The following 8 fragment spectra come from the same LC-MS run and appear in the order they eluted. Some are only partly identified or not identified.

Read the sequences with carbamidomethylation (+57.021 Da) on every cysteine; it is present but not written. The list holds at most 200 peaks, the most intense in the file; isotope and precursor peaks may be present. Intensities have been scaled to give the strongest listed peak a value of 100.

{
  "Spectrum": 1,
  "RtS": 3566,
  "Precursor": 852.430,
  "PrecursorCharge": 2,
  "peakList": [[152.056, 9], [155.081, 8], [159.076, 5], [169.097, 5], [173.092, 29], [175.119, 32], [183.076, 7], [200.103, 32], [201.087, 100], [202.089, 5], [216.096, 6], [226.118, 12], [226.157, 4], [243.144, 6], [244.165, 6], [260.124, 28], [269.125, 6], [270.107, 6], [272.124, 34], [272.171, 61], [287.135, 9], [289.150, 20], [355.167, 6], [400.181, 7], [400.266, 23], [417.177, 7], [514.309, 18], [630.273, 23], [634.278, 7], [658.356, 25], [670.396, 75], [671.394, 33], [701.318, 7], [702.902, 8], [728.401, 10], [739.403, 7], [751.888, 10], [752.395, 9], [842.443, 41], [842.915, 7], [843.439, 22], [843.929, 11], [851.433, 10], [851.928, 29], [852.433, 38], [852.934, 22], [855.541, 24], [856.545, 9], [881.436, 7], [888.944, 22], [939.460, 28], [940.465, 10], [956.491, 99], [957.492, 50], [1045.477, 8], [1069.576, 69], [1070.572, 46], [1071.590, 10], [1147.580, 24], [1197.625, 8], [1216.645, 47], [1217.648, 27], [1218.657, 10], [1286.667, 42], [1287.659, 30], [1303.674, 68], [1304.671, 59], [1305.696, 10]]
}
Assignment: AEAQSFINGDGVNKPR isolated at M+1 (confidence 99%)
Taxon: Ruegeria pomeroyi
Ions assigned:
ion	m/z
a2	173.092
y1	175.119
b2-H2O	183.076
internal AQ	200.103
b2	201.087
b2 isotope	202.089
internal QS	216.096
internal KP	226.157
internal NK	243.144
internal AQS-H2O	269.125
b3	272.124
y2	272.171
internal AQS	287.135
b4	400.181
y3	400.266
y4	514.309
b6	634.278
y6	670.396
y6 isotope	671.394
y14^2	751.888
y14^2 isotope	752.395
y8	842.443
p-H2O^2	842.915
p^2	851.928
p^2 isotope	852.433
p^2 2nd isotope	852.934
y9-NH3	939.460
y9-NH3 isotope	940.465
y9	956.491
y9 isotope	957.492
y10	1069.576
y10 isotope	1070.572
y11	1216.645
y11 isotope	1217.648
y11 2nd isotope	1218.657
y12	1303.674
y12 isotope	1304.671

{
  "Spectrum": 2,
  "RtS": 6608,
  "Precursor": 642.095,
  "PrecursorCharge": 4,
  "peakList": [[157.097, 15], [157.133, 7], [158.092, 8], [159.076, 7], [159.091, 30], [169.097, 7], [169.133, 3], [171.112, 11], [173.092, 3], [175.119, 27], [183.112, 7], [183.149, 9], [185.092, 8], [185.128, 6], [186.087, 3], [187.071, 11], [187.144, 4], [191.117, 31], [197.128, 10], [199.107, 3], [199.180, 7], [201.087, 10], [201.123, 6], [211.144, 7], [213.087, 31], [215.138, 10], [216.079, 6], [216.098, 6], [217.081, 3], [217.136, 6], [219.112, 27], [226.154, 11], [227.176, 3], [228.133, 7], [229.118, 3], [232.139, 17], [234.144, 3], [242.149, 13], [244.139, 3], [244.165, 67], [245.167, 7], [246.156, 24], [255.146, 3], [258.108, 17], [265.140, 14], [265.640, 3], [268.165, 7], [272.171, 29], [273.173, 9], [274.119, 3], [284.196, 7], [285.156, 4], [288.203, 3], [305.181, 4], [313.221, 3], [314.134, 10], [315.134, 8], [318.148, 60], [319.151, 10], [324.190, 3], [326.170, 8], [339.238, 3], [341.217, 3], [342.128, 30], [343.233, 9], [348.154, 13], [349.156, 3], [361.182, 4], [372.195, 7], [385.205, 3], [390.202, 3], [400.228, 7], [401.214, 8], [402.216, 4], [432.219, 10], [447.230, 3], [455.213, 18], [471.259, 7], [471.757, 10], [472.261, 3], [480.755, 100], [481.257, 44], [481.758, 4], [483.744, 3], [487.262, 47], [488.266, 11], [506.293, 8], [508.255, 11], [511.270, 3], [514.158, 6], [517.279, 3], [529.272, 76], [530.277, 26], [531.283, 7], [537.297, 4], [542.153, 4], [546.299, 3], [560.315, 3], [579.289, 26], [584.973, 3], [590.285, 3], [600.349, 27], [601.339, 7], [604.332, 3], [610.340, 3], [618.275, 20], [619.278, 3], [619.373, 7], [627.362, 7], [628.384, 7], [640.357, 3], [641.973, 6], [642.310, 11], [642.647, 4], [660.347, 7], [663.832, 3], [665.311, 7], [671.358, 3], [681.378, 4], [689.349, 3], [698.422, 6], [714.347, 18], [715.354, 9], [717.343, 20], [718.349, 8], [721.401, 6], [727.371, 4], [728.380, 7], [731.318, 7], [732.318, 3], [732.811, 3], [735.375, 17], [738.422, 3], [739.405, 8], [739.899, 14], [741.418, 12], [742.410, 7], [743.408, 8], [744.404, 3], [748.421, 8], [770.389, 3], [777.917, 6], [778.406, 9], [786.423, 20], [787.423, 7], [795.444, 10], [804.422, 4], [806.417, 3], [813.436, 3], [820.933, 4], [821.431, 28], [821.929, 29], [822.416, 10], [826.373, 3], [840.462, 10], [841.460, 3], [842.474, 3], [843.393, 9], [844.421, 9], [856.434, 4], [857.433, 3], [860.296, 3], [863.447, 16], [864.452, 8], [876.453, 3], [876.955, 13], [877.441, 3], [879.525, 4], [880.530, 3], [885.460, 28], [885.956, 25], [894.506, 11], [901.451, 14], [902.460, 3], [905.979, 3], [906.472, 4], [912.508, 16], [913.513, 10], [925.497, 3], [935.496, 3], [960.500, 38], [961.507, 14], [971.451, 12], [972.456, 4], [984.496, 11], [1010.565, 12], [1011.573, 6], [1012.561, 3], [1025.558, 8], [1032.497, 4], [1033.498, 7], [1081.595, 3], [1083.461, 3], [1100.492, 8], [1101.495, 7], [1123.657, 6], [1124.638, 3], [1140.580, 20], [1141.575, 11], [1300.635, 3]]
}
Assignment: LGIPLKEQMILAGVEGAENAPAEGR isolated at M+2 (confidence 99%)
Taxon: Ruegeria pomeroyi
Ions assigned:
ion	m/z
y1-NH3	158.092
b2	171.112
y1	175.119
y2	232.139
y5^2	265.140
y5^2 isotope	265.640
b3	284.196
y3	361.182
y4	432.219
y5	529.272
y5 isotope	530.277
y5 2nd isotope	531.283
y7	714.347
y7 isotope	715.354
y21^3	728.380
y8-NH3	826.373
y8	843.393
b8	879.525
b8 isotope	880.530
b18^2	925.497
y10	971.451
y10 isotope	972.456
b9	1010.565
b9 isotope	1011.573
y11-NH3	1083.461
y11	1100.492
y11 isotope	1101.495
b10	1123.657
y22^2	1140.580

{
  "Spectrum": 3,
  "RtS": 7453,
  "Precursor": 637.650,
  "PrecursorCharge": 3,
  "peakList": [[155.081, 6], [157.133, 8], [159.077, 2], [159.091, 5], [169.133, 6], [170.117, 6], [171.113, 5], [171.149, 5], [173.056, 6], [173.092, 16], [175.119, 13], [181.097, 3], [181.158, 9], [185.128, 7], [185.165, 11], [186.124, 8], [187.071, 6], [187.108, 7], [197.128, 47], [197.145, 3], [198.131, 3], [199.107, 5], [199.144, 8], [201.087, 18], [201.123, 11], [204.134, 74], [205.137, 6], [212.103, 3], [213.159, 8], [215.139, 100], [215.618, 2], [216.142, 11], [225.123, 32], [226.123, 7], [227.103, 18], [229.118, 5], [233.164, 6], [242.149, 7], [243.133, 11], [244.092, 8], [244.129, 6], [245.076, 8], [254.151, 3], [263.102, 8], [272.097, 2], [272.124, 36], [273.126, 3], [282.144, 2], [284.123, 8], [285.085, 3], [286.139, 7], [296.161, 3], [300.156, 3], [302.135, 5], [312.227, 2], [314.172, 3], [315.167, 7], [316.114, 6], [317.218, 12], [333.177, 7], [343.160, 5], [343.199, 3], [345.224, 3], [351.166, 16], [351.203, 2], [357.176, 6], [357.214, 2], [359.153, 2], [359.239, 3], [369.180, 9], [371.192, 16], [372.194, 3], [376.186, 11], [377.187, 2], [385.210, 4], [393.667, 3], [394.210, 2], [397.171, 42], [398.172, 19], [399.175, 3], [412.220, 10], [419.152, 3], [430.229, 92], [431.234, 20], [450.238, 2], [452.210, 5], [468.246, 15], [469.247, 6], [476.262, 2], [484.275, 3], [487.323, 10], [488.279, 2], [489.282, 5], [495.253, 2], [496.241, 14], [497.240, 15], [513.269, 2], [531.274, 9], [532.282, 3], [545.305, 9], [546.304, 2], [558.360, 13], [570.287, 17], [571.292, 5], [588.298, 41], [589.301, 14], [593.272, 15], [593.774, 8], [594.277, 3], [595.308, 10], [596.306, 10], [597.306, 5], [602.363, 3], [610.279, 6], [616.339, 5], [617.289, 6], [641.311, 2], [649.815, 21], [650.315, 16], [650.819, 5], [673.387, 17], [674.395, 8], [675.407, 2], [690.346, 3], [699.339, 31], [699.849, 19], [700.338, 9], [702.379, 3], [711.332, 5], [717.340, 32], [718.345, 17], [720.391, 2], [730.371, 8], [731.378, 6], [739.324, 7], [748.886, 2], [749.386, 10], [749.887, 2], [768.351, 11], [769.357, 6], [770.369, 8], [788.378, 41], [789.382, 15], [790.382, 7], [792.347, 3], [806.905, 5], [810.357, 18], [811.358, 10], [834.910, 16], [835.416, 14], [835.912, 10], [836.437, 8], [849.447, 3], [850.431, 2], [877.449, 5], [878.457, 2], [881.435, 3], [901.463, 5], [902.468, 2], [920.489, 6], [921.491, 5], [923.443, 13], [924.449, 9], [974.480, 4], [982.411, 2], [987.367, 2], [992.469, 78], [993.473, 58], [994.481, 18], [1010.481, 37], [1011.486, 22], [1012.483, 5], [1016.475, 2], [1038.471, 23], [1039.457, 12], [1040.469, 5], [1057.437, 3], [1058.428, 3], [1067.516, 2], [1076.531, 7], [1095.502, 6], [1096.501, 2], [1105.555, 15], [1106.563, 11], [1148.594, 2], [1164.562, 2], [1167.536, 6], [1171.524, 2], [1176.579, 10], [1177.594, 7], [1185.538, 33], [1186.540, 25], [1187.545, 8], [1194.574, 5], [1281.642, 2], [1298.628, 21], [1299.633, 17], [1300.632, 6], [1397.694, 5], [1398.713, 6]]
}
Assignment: ELGDVVLFDIAEGTPEGK plus a sodium ion in place of a proton (+21.982 Da), site not determined (confidence 90%)
Taxon: Ruegeria pomeroyi
Ions assigned:
ion	m/z
internal IA-CO	157.133
internal GT	159.077
internal LG	171.113
internal VV-CO	171.149
internal GD	173.056
internal AE-CO	173.092
internal TP-H2O	181.097
internal IA	185.128
internal VL-CO	185.165
y2-H2O	186.124
internal EG	187.071
y2-NH3	187.108
internal TP	199.107
internal VV	199.144
internal AE	201.087
y2	204.134
y2 isotope	205.137
internal VL	213.159
a2	215.139
y4^2	215.618
a2 isotope	216.142
b2-H2O	225.123
internal PE	227.103
b2	243.133
internal GDV	272.124
internal GDV isotope	273.126
b3-H2O	282.144
internal PEG	284.123
internal FD[Cation:Na]	285.085
y6-NH3^2	286.139
b3	300.156
internal VVL	312.227
internal DVV	314.172
y3-H2O	315.167
y3	333.177
internal AEGT	359.153
internal GDVV	371.192
internal GDVV isotope	372.194
internal LGDV	385.210
b4-H2O	397.171
b4-H2O isotope	398.172
b4-H2O 2nd isotope	399.175
y4-H2O	412.220
y4	430.229
y4 isotope	431.234
b5-H2O	496.241
internal VLFD[Cation:Na]	497.240
y5-H2O	513.269
y5	531.274
y5 isotope	532.282
y6-H2O	570.287
y6-H2O isotope	571.292
y6	588.298
y6 isotope	589.301
y11^2	593.272
y11^2 isotope	593.774
y11^2 2nd isotope	594.277
b6-H2O	595.308
y12^2	649.815
y12^2 isotope	650.315
y12^2 2nd isotope	650.819
y13-H2O^2	690.346
y7	717.340
y7 isotope	718.345
y14^2	748.886
y8-H2O	770.369
y8	788.378
y8 isotope	789.382
y8 2nd isotope	790.382
y16^2	834.910
y16^2 isotope	835.416
y16^2 2nd isotope	835.912
y9	901.463
y9 isotope	902.468
b9-H2O	992.469
b9-H2O isotope	993.473
b9-H2O 2nd isotope	994.481
b9	1010.481
b9 isotope	1011.486
b9 2nd isotope	1012.483
y10	1038.471
b10-H2O	1105.555
b10-H2O isotope	1106.563
y11-H2O	1167.536
y11	1185.538
y11 isotope	1186.540
y11 2nd isotope	1187.545
y12	1298.628
y12 isotope	1299.633
y12 2nd isotope	1300.632
y13	1397.694

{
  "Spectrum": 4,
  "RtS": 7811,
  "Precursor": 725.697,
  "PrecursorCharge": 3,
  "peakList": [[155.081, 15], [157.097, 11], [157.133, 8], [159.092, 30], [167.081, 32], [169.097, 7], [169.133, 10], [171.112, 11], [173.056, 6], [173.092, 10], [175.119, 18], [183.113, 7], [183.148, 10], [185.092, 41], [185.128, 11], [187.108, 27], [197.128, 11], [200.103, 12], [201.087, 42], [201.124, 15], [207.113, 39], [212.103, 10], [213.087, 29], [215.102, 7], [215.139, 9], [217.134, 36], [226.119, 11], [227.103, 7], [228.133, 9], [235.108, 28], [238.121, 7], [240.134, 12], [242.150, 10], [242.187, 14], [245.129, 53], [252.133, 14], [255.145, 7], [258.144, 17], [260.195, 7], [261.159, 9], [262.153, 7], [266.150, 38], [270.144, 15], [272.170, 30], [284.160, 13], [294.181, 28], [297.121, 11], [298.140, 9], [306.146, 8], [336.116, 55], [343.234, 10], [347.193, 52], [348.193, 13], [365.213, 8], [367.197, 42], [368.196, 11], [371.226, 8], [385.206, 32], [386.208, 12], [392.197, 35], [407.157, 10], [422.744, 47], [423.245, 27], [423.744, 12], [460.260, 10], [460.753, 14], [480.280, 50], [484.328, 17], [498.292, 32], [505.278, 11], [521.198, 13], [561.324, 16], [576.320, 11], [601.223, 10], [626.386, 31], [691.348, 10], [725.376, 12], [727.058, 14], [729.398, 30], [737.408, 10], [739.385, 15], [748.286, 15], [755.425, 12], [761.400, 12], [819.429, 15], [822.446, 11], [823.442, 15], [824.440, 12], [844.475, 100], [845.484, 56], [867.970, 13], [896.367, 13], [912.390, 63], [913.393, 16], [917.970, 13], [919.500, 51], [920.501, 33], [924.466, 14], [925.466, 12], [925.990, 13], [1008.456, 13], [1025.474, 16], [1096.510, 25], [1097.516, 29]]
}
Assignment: DGYANPFFIAYAPSVTLKEA isolated at M+1 (confidence 99%)
Taxon: Ruegeria pomeroyi
Ions assigned:
ion	m/z
b2	173.056
y2-H2O	201.087
internal PSV-H2O	266.150
internal PSV	284.160
internal AYA	306.146
b3	336.116
internal TLK	343.234
y3	347.193
internal IAY	348.193
y7-H2O^2	365.213
internal PSVT	385.206
internal PSVT isotope	386.208
internal PFF	392.197
b4	407.157
y8^2	422.744
y8^2 isotope	423.245
y8^2 2nd isotope	423.744
internal PSVTL	498.292
internal PFFI	505.278
b5	521.198
y5	561.324
internal PFFIA	576.320
b6-NH3	601.223
internal PSVTLK	626.386
internal PFFIAY	739.385
y8	844.475
y8 isotope	845.484
b8	912.390
b8 isotope	913.393
b9-NH3	1008.456
b9	1025.474
b10	1096.510
b10 isotope	1097.516

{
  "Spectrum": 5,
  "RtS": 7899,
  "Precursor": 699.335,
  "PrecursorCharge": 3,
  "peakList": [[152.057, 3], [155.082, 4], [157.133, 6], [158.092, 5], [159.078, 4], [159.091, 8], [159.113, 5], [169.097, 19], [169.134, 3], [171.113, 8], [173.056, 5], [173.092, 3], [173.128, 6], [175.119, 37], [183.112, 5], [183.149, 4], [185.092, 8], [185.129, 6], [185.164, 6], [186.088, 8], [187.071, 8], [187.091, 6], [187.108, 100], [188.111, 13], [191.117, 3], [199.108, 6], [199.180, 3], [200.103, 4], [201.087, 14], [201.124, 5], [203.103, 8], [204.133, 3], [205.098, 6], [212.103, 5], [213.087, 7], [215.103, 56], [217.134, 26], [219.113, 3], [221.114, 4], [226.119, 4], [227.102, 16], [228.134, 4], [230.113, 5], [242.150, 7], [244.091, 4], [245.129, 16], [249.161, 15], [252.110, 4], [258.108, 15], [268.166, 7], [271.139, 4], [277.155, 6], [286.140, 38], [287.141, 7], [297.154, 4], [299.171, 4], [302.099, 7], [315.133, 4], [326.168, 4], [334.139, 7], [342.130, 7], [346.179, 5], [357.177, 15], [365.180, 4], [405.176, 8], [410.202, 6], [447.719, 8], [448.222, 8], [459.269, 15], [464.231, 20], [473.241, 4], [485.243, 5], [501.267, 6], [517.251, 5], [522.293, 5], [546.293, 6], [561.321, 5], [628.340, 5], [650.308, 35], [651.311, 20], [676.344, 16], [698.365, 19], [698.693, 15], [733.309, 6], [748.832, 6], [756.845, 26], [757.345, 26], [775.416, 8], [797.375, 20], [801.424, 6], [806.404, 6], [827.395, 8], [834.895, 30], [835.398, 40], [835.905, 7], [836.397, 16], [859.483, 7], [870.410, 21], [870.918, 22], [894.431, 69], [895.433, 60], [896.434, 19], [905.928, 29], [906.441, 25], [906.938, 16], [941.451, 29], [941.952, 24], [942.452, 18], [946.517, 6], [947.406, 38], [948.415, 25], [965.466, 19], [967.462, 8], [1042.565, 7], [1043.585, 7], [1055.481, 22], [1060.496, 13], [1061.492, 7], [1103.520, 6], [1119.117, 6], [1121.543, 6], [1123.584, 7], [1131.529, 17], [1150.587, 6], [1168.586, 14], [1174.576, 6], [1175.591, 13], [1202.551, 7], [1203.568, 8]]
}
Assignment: DVAAAGVPEDLAAPFWSMAR + a sodium ion in place of a proton (+21.982 Da) (site open) (confidence 90%)
Taxon: Ruegeria pomeroyi
Ions assigned:
ion	m/z
internal LA-CO	157.133
y1-NH3	158.092
immonium W	159.091
internal AP	169.097
internal VA	171.113
y1	175.119
internal LA	185.129
a2	187.108
a2 isotope	188.111
internal AAG	200.103
b2	215.103
internal PF-CO	217.134
internal AGV	228.134
internal VAA	242.150
internal PF	245.129
internal AAAG	271.139
b3	286.140
b3 isotope	287.141
internal AAGV	299.171
b4	357.177
internal GVPE[Cation:Na]	405.176
b5-H2O	410.202
y7^2	447.719
y7^2 isotope	448.222
y4	464.231
y5	650.308
y5 isotope	651.311
y13^2	756.845
y13^2 isotope	757.345
y6	797.375
y15^2	834.895
y15^2 isotope	835.398
y15^2 2nd isotope	835.905
y16^2	870.410
y16^2 isotope	870.918
y7	894.431
y7 isotope	895.433
y7 2nd isotope	896.434
y17^2	905.928
y18^2	941.451
y18^2 isotope	941.952
y18^2 2nd isotope	942.452
b10	947.406
b10 isotope	948.415
y8	965.466
b11	1060.496
b11 isotope	1061.492
b12	1131.529

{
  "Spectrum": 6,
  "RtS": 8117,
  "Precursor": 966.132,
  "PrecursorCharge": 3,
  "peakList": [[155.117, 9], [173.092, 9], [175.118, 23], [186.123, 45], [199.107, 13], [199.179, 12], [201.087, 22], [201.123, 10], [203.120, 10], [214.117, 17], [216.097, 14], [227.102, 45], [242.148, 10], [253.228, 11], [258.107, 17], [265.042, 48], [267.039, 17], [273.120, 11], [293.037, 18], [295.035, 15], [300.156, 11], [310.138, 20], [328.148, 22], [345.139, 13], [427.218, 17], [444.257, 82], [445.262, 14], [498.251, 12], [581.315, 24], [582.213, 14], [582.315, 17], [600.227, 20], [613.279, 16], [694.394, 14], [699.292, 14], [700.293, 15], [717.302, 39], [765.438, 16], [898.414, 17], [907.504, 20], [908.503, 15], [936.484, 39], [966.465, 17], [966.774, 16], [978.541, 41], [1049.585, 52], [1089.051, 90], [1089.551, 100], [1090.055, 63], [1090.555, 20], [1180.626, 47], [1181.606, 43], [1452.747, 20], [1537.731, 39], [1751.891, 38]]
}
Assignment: SGAEGDTVPETVADLGDVMAAAAALHPATR isolated at M+3 (confidence 90%)
Taxon: Ruegeria pomeroyi
Ions assigned:
ion	m/z
internal AT	173.092
y1	175.118
internal PE-CO	199.107
internal AE	201.087
internal TV	201.123
y4-NH3^2	214.117
b3	216.097
internal PE	227.102
internal GAE	258.107
internal ADL	300.156
internal PET-H2O	310.138
internal PET	328.148
b4	345.139
internal TVPE	427.218
y4	444.257
y4 isotope	445.262
internal PETVA	498.251
y5	581.315
y5 isotope	582.315
b7-H2O	600.227
internal PETVAD	613.279
y6	694.394
b8-H2O	699.292
b8-H2O isotope	700.293
b8	717.302
y7	765.438
y9	907.504
y9 isotope	908.503
y10	978.541
y11	1049.585
y22^2	1089.051
y22^2 isotope	1089.551
y22^2 2nd isotope	1090.055
y22^2 3rd isotope	1090.555
y12	1180.626

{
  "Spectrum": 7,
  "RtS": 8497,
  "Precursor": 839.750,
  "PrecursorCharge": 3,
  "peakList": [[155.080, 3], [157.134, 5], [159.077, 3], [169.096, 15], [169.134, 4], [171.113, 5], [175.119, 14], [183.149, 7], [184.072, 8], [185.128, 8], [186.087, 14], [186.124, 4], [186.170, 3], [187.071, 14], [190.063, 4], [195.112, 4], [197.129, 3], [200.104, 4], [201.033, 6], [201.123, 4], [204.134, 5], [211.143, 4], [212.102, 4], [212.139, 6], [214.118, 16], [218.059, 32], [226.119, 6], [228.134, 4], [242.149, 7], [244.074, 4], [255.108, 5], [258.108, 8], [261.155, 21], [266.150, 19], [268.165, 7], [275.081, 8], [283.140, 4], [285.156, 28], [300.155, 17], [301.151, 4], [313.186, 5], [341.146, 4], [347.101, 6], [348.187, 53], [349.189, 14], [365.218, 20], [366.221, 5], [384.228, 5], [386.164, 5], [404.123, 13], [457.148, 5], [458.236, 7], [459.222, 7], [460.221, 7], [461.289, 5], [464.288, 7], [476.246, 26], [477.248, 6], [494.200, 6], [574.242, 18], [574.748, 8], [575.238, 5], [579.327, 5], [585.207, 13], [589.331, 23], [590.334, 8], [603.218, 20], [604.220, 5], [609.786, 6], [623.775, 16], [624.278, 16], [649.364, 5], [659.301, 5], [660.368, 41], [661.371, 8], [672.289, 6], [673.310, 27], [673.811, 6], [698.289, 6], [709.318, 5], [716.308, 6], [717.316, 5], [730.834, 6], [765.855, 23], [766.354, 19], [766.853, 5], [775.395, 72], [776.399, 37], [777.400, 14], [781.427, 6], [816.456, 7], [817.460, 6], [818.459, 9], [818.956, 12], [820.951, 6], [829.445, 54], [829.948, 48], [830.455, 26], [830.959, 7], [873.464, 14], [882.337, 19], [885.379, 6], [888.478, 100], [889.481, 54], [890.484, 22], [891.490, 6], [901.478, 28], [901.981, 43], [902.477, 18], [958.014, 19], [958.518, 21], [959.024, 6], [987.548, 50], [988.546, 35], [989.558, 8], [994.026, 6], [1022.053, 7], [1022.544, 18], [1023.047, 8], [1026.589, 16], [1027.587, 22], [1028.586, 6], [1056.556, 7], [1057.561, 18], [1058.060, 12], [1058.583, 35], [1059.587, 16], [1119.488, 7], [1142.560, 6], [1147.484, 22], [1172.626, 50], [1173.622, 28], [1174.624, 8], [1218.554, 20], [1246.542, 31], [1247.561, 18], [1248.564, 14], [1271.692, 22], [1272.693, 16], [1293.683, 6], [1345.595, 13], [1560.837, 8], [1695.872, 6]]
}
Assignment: no confident match

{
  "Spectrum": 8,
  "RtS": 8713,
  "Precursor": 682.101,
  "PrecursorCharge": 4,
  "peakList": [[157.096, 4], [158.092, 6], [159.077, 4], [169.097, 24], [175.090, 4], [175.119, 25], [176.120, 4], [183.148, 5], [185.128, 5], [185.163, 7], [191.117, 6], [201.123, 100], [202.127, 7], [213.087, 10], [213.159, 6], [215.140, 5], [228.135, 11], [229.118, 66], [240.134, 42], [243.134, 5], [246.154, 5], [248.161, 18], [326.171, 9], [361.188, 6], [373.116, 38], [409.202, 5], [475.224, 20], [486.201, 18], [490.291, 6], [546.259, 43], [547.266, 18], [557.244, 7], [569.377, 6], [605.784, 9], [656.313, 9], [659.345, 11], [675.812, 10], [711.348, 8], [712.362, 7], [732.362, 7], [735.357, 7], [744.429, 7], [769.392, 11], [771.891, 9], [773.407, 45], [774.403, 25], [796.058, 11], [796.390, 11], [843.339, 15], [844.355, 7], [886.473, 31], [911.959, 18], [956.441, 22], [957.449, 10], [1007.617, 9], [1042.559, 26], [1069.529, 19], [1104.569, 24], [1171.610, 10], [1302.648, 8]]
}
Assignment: VLEEPCDILIPAAMEGVINLANADR isolated at M+2 (confidence 99%)
Taxon: Ruegeria pomeroyi
Ions assigned:
ion	m/z
y1-NH3	158.092
y1	175.119
y1 isotope	176.120
a2	185.163
b2	213.159
internal PAA	240.134
y3	361.188
internal PCD	373.116
y4	475.224
internal PCDI	486.201
y5	546.259
y5 isotope	547.266
y6	659.345
b7	843.339
y8	886.473
b8	956.441
b8 isotope	957.449
y10	1042.559
b9	1069.529
y11	1171.610
y12	1302.648

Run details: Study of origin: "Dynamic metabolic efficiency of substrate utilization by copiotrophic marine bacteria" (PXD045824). The study's record names Alteromonas macleodii and Ruegeria pomeroyi DSS-3. Two copiotrophic marine bacteria, Ruegeria pomeroyi DSS-3 and Alteromonas macleodii MIT1002, were grown in batch culture on glucose, acetate, or both at equal carbon equivalents. Growth, uptake, respiration and gene and protein expression were followed through the growth cycle to understand determinants of bacterial growth and carbon use efficiency. Proteomes of biological triplicates were measured by label-free LC-MS/MS. Enzyme: trypsin. Instrument for these spectra: Orbitrap Fusion.